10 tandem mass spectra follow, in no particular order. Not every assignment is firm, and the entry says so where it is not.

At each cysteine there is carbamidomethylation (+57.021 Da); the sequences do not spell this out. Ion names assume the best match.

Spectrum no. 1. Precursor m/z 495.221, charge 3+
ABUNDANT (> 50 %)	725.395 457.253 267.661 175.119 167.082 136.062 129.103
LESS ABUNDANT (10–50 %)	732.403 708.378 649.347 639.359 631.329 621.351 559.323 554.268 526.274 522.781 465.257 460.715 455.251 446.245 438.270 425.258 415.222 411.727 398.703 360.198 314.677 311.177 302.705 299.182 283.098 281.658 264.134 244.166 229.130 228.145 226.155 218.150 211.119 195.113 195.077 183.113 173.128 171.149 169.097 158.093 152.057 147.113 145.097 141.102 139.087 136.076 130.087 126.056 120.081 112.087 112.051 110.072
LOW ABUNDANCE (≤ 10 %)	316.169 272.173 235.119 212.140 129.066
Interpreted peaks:
  175.119 y1
  360.198 y3
  457.253 y4
  229.130 y4++
  228.145 b2
  299.182 b3
  158.093 y1-NH3
  526.274 y5-H3PO4
  639.359 y6-H3PO4
  211.119 b2-NH3
  465.257 b5-H3PO4
  281.658 b6-H3PO4++
  649.347 b7-H3PO4
  112.087 immonium R-NH3
Top hit: ARAPS(+79.97)PSLS(+79.97)PNAR
Probability correct: 95%
Stretches of unproven order: A1-R2, P4-S9, N11-A12

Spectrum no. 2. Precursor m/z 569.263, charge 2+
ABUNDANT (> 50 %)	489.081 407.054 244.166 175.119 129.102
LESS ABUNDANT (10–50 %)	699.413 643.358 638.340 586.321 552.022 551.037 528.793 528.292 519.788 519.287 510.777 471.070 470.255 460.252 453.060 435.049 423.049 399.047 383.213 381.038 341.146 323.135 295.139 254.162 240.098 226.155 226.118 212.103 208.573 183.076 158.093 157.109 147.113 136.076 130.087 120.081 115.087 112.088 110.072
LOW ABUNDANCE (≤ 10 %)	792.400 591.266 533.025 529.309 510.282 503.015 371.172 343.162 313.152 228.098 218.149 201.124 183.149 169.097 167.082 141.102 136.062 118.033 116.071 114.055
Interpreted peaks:
  147.113 y1
  244.166 y2
  586.321 y5
  114.055 b1
  129.102 y1-H2O
  130.087 y1-NH3
  226.155 y2-H2O
  183.076 b2-H3PO4
  240.098 b3-H3PO4
  341.146 b4-H3PO4
Top hit: (+42.01)-AS(+79.97)GTLDNLPK
Probability correct: 75%
Not ruled out: (+42.01)-ASGT(+79.97)LDNLPK, 25%

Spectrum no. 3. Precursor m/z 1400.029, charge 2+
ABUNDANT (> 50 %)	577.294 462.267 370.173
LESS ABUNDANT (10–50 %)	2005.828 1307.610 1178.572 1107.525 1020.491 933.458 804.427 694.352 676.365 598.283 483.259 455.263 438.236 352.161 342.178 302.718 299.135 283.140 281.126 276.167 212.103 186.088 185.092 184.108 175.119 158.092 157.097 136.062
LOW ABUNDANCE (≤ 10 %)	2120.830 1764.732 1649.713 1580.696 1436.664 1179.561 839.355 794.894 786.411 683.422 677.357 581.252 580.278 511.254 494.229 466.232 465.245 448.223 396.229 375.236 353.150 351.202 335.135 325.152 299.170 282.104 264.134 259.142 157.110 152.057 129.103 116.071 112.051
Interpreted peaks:
  175.119 y1
  276.167 y2
  375.236 y3
  462.267 y4
  577.294 y5
  676.365 y6
  804.427 y7
  933.458 y8
  1020.491 y9
  1107.525 y10
  1178.572 y11
  1307.610 y12
  1436.664 y13
  1580.696 y15
  185.092 b2
  299.135 b3
  370.173 b4
  483.259 b5
  598.283 b6
  157.110 y1-H2O
  158.092 y1-NH3
  259.142 y2-NH3
  786.411 y7-H2O
  1649.713 y16-H3PO4
  1764.732 y17-H3PO4
  281.126 b3-H2O
  282.104 b3-NH3
  352.161 b4-H2O
  353.150 b4-NH3
  465.245 b5-H2O
  466.232 b5-NH3
  580.278 b6-H2O
  581.252 b6-NH3
  839.355 b9-H3PO4
  157.097 a2
  342.178 a4
  455.263 a5
  184.108 internal PN-CO
  186.088 internal NA
  212.103 internal PN
  283.140 internal PNA
  299.170 internal NAL
  511.254 internal PNALD
Top hit: SPNALDGS(+79.97)DDS(+79.97)GSEEASSEQVDSVTR
Probability correct: 90%
Not ruled out: SPNALDGS(+79.97)DDSGS(+79.97)EEASSEQVDSVTR, 5%
Stretches of unproven order: S1-P2, G7-S11, G12-S13

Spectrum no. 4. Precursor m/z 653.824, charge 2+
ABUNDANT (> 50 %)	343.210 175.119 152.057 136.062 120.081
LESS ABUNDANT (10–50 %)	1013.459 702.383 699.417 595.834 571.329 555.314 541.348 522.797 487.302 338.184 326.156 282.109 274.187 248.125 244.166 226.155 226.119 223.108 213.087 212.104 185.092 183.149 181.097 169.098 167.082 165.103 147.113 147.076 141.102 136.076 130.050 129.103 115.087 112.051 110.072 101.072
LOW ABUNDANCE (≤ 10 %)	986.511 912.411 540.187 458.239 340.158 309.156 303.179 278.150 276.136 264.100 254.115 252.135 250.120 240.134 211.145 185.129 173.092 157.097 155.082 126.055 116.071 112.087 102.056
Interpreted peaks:
  175.119 y1
  343.210 y3
  458.239 y4
  571.329 y5
  699.417 y6
  130.050 b1
  102.056 a1
  112.087 immonium R-NH3
Top hit: (+42.01)-SST(+79.97)PLKIDPAR
Probability correct: 65%
Not ruled out: (+42.01)-SS(+79.97)TPLKIDPAR, 20%; (+42.01)-S(+79.97)STPLKIDPAR, 15%

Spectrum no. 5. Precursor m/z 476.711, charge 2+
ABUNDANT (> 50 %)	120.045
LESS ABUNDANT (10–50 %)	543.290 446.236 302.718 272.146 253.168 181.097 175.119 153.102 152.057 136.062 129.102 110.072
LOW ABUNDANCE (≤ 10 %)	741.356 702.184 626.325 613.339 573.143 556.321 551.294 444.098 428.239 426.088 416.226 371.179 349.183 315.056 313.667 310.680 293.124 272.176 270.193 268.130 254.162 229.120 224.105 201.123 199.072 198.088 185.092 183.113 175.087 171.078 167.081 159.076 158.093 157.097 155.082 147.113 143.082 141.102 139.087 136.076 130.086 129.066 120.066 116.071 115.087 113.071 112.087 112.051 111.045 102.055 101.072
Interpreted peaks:
  175.119 y1
  349.183 y3
  446.236 y4
  543.290 y5
  272.146 y5++
  229.120 b2
  158.093 y1-NH3
  626.325 y6-H3PO4
  313.667 y6-H3PO4++
  741.356 y7-H3PO4
  371.179 y7-H3PO4++
  201.123 a2
  112.087 immonium R-NH3
Top hit: LDT(+79.97)PPSSR
Probability correct: 99%
Stretches of unproven order: L1-D2

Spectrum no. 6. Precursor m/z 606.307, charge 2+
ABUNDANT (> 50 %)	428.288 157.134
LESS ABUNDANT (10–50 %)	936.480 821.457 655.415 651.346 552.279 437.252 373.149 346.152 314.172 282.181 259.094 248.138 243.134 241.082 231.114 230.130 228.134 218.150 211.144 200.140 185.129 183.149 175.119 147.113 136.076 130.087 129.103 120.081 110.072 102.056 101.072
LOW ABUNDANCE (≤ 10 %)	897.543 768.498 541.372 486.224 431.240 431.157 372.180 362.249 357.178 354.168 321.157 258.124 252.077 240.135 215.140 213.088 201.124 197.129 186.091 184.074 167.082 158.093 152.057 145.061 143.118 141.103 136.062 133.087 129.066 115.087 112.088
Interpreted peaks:
  147.113 y1
  218.150 y2
  821.457 y7
  936.480 y8
  129.103 y1-H2O
  130.087 y1-NH3
  200.140 y2-H2O
  201.124 y2-NH3
  362.249 y7-H3PO4++
  258.124 b2-H2O
  373.149 b3-H2O
  248.138 a2
Top hit: KM(+15.99)DLT(+79.97)PVIAK
Probability correct: 90%
Stretches of unproven order: K1-M2, L4-I8

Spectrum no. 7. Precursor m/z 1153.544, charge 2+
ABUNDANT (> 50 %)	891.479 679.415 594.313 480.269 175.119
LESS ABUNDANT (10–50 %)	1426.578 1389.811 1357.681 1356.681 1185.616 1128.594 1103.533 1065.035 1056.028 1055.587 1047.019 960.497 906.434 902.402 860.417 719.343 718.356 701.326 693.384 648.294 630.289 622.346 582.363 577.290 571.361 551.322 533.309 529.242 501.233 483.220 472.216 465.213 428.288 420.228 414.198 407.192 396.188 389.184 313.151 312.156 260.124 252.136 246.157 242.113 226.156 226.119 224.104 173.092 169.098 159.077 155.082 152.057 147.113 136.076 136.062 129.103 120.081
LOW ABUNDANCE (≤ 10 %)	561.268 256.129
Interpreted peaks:
  147.113 y1
  428.288 y4
  582.363 y6
  679.415 y7
  129.103 y1-H2O
  902.402 b17-H2O++
  159.077 a2
Top hit: DAGS(+79.97)GSLPRT(+79.97)PTDLVPPGPALK
Probability correct: 15%
Not ruled out: DAGS(+79.97)GS(+79.97)LPRTPTDLVPPGPALK, 10%; DAGSGSLPRT(+79.97)PT(+79.97)DLVPPGPALK, 10%; DAGS(+79.97)GSLPRTPT(+79.97)DLVPPGPALK, 10%

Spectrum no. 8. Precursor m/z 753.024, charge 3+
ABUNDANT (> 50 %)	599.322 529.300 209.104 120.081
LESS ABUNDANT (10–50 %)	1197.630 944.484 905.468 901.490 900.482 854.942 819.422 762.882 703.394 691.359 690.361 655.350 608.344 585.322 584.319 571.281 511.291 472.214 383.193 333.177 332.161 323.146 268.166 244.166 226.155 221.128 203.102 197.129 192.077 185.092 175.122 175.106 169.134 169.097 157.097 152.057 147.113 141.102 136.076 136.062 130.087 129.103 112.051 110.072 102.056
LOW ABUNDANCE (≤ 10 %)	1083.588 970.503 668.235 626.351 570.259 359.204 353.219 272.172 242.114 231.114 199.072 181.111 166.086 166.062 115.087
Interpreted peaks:
  175.122 y1
  944.484 y9
  1197.630 y11
  599.322 y11++
  203.102 b2
  762.882 y15-H3PO4++
  819.422 y16-H3PO4++
  854.942 y17-H3PO4++
  905.468 y18-H3PO4++
  185.092 b2-H2O
  332.161 b3-H2O
  175.106 a2
  102.056 immonium E
  120.081 immonium F
Top hit: TTFTALNGSS(+79.97)PRPTEISNGAR
Probability correct: 85%
Stretches of unproven order: F3-S10, P11-R12, P13-A20

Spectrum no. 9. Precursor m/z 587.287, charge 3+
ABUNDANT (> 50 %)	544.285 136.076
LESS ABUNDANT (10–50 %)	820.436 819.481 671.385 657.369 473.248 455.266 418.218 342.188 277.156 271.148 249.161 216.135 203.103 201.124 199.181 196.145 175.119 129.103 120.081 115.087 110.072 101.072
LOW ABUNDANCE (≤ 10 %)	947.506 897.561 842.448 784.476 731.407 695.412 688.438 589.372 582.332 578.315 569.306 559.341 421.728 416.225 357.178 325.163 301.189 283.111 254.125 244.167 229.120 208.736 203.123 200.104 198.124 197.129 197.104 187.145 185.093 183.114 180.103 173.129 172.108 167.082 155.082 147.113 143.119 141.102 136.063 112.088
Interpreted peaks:
  203.103 y2
  180.103 y3++
  416.225 y4
  473.248 y5
  544.285 y6
  657.369 y7
  820.436 y8
  216.135 b2
  185.093 y2-H2O
  200.104 y4-NH3++
  198.124 b2-H2O
  695.412 b7-H3PO4
  842.448 b8-H3PO4
  421.728 b8-H3PO4++
  173.129 internal SL-CO
  183.114 internal SL-H2O
  201.124 internal SL
  249.161 internal YL-CO
  277.156 internal YL
  342.188 internal AGGR
  112.088 immonium R-NH3
  136.076 immonium Y
Top hit: SKS(+79.97)PSLLM(+15.99)YLAGGRPS
Probability correct: 65%
Not ruled out: SKSPS(+79.97)LLM(+15.99)YLAGGRPS, 25%; S(+79.97)KSPSLLM(+15.99)YLAGGRPS, 10%

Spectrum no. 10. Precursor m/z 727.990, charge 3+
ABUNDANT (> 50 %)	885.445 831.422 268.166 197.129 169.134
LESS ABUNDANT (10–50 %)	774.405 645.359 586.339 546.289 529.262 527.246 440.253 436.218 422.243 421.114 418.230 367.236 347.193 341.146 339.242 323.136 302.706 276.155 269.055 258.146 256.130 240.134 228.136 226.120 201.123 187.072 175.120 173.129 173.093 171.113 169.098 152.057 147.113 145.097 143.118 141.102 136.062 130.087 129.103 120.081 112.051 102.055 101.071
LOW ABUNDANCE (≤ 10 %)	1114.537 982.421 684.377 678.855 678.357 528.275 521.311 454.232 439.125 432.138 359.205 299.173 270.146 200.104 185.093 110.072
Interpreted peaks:
  147.113 y1
  276.155 y2
  347.193 y3
  418.230 y4
  546.289 y5
  645.359 y6
  774.405 y7
  831.422 y8
  173.093 b2
  270.146 b3
  440.253 b5
  129.103 y1-H2O
  130.087 y1-NH3
  258.146 y2-H2O
  528.275 y5-H2O
  529.262 y5-NH3
  1114.537 y11-H3PO4
  422.243 b5-H2O
  521.311 b6-H2O
  145.097 a2
  268.166 internal APV
  299.173 internal VQA
  367.236 internal PVAV
  432.138 internal SDND
  439.125 internal DS(+79.97)VG
  101.071 immonium Q
  102.055 immonium E
Top hit: TAPVAVSDNDDS(+79.97)VGEVQAAEK
Probability correct: 85%
Not ruled out: TAPVAVS(+79.97)DNDDSVGEVQAAEK, 15%
Stretches of unproven order: T1-A2, V4-A5, V6-V13

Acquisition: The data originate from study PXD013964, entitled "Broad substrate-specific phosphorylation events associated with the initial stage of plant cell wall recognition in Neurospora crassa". Sample origin: Neurospora crassa. The proteins were cleaved with trypsin. The data come from Q Exactive.